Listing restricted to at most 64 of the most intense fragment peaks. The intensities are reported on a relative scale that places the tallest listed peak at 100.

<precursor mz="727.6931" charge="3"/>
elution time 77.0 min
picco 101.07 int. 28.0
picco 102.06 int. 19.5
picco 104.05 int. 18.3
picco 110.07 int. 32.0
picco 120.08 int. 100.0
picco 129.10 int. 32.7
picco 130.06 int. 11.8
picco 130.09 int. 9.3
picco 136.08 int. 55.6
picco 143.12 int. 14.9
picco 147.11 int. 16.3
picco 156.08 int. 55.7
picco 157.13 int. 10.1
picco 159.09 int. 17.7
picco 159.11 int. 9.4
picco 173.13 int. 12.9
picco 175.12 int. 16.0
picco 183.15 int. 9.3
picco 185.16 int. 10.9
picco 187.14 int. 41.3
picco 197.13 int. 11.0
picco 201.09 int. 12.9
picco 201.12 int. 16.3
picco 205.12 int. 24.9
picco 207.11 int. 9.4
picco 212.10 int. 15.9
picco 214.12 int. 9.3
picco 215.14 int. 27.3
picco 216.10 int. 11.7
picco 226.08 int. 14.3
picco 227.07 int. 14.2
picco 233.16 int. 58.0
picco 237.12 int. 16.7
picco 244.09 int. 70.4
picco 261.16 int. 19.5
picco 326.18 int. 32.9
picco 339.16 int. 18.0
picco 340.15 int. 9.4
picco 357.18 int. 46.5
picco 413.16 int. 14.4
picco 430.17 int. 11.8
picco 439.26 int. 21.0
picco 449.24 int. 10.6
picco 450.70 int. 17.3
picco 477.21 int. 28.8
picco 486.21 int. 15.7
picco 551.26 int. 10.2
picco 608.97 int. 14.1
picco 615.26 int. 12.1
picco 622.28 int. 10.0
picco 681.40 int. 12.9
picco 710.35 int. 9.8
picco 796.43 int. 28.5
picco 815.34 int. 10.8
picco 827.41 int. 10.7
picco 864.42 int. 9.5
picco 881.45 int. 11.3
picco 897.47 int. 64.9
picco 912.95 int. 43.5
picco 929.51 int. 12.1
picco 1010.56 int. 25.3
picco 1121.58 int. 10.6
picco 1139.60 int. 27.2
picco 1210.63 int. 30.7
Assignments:
* 101.07 = a1
* 102.06 = immonium E
* 104.05 = immonium M
* 110.07 = immonium H
* 156.08 = y1
* 187.14 = IT-CO internal
* 197.13 = IT-H2O internal
* 201.09 = AE internal
* 212.10 = PN internal
* 215.14 = IT internal
* 216.10 = a2
* 226.08 = b2-H2O
* 227.07 = b2-NH3
* 244.09 = b2
* 326.18 = y3
* 339.16 = b3-H2O
* 340.15 = b3-NH3
* 357.18 = b3
* 430.17 = PNAM[Oxidation] internal
* 439.26 = y4
* 449.24 = y7++
* 608.97 = y16+++
* 615.26 = PNAM[Oxidation]NA internal
* 622.28 = b6-NH3
* 681.40 = y5
* 796.43 = y6
* 864.42 = y15++
* 897.47 = y7
* 912.95 = y16++
* 1010.56 = y8
* 1121.58 = y9-H2O
* 1139.60 = y9
* 1210.63 = y10
Rank 1: QDLPNAM[Oxidation]NAAEITDK[GG]LGLH
Conf.: 0.99
Molecular formula: C91H149N27O33S; Theoretical neutral mass: 2180.0532 Da; Mass error: +2.0 ppm; Bond coverage: 12 of 18; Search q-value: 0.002; Cleavage: one end was not made by the enzyme; Order not shown by the fragments: Q1-D2, N5-A9, G17-L18

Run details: The sample comes from Arabidopsis thaliana. Experimental condition: material: seedling; treatment: dexamethasone (DEX); dose: 10 uM; time: 6 h; medium: Murashige and Skoog medium; extract: ubiquitin remnant (K-ε-GG) peptide immunoprecipitation. Digestion of the proteins employed trypsin. For these measurements the instrument was Q Exactive Plus and fragmentation was done by HCD.